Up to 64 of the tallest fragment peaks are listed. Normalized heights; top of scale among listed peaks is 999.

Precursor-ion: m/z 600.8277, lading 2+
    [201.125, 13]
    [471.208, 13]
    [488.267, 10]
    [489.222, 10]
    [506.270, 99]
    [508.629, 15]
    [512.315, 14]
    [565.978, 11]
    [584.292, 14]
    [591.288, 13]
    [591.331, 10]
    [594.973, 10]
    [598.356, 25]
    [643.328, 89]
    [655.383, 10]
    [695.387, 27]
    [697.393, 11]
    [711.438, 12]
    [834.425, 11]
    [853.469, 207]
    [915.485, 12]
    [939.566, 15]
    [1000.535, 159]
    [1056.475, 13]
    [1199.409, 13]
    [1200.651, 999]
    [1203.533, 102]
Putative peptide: SIFPIHPSFR
Match confidence: probable, 90%
Modified residues: none
Monoisotopic mass: 1199.6451 Da
From protein: von Willebrand factor A domain-containing protein 8 (Vwa8, Q8CC88)
Residues: 567-576
Interpreted peaks: 506.270: y4; 643.328: y5 +H; 853.469: y7 +PI; 1000.535: y8 +F; 201.125: b2 +SI; 695.387: b6; 488.267: y4-H2O; 1200.651: prec

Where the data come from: The biological source of the sample is Mus musculus. Conditions of this sample: material: kidney. Digestion: trypsin. The instrument in this experiment was timsTOF Pro. Processing: isotope clusters collapsed and converted to charge 1; other peaks left as measured.